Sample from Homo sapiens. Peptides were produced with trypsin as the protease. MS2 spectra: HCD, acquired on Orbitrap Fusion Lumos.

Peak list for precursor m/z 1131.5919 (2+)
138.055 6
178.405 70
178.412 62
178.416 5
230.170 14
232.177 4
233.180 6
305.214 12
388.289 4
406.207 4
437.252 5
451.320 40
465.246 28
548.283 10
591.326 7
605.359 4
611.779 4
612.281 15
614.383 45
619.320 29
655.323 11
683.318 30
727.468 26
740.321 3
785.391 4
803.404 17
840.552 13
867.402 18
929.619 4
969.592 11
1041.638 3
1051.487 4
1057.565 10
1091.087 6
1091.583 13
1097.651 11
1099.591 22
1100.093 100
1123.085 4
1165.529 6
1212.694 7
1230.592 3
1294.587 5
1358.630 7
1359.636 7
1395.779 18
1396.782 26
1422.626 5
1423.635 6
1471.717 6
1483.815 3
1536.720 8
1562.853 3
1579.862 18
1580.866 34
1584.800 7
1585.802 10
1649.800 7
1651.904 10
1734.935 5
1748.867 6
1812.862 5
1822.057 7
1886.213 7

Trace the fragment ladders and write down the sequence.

Converting the precursor at m/z 1131.5919 (2+) to neutral mass gives 2261.169 Da.

The y series is read from the C-terminus and starts from water plus a proton (19.018):
y1 451.320: +432.302 = K(+304.21)
y2 614.383: +163.063 = Y
y3 727.468: +113.085 = L/I
y4 840.552: +113.084 = L/I
y5 969.592: +129.040 = E
y ion 1097.651: +128.059 = possibly Q, or A + G (order not shown)
y ion 1395.779: +298.128 = a stretch of undetermined residues
y ion 1579.862: +184.083 = possibly P + S (order not shown)
From the last y ion to the intact peptide (MH+): 682.31 = a stretch of undetermined residues

b ladder, starting at 1.007 for a proton, read from the N-terminus:
b1 465.246: +464.239 = C(+57.02) with the terminal +304.21
b2 612.281: +147.035 = M(+15.99)
b3 683.318: +71.037 = A
b5 867.402: +184.084 = possibly P + S (order not shown)
b7 1051.487: +184.085 = possibly P + S (order not shown)
b8 1165.529: +114.042 = N
b ion 1422.626: +257.097 = possibly A + W, or C(+57.02) + P, or E + Q (order not shown)

What the steps support is [TMTpro]-C[Carbamidomethyl]M[Oxidation]A[184.084 Da][184.085 Da]N[128.059 Da]ELLYK[TMTpro]; they leave the rest open. Any L could be I.

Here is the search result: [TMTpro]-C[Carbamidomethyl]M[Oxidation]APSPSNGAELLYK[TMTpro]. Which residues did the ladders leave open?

PS accounts for the 184.084 gap (calc. 184.085).
PS accounts for the 184.085 gap (calc. 184.085).
GA accounts for the 128.059 gap (calc. 128.059).
Total: 2261.168 Da calculated, 2261.169 Da from the precursor.

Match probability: 99%
Identified fragments:
mz,ion
614.383,y2+
451.320,y1+
1580.866,y12+ isotope
683.318,b3+
619.320,b3-CH4SO+
465.246,b1+
1396.782,y10+ isotope
727.468,y3+
1099.591,precursor-CH4SO++
1395.779,y10+
867.402,b5+
1579.862,y12+
803.404,b5-CH4SO+
612.281,b2+
840.552,y4+
305.214,cleaved tag
655.323,a3+
1097.651,y7+
969.592,y5+
1585.802,b13-CH4SO+ isotope
548.283,b2-CH4SO+
1359.636,b11-CH4SO+ isotope
1358.630,b11-CH4SO+
1584.800,b13-CH4SO+
1471.717,b12-CH4SO+
1165.529,b8+
1423.635,b11+ isotope
437.252,a1+
1422.626,b11+
1123.085,precursor-NH3++
1051.487,b7+